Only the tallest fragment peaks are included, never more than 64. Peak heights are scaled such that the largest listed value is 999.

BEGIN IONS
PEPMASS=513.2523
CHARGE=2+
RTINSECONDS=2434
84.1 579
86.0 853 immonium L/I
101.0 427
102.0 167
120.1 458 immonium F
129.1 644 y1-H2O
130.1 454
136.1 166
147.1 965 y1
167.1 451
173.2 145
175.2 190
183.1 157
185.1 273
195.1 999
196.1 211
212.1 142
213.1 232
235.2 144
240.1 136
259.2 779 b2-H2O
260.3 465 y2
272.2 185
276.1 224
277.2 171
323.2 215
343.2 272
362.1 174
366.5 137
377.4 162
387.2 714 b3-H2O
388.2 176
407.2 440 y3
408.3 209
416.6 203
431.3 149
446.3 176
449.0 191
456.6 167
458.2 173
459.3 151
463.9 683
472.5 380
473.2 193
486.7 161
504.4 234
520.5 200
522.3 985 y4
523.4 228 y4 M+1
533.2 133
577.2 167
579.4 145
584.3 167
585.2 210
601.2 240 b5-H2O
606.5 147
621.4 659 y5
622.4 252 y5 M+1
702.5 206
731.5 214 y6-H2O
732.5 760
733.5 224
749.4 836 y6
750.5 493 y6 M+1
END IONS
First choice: EM[+15.9949]QVDFLK (0.99)
Modified residues: oxidation on M2 | Calculated monoisotopic mass: 1024.4899 Da | Explained intensity: 43% | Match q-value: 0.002 | Source protein: Uncharacterized protein (TGME49_239300, S8GG84)

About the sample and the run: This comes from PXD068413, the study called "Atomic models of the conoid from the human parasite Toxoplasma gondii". The sample was prepared from Toxoplasma gondii. The sample was digested using trypsin. Instrument = Orbitrap Eclipse. Fragment m/z values are accurate only to about 0.5.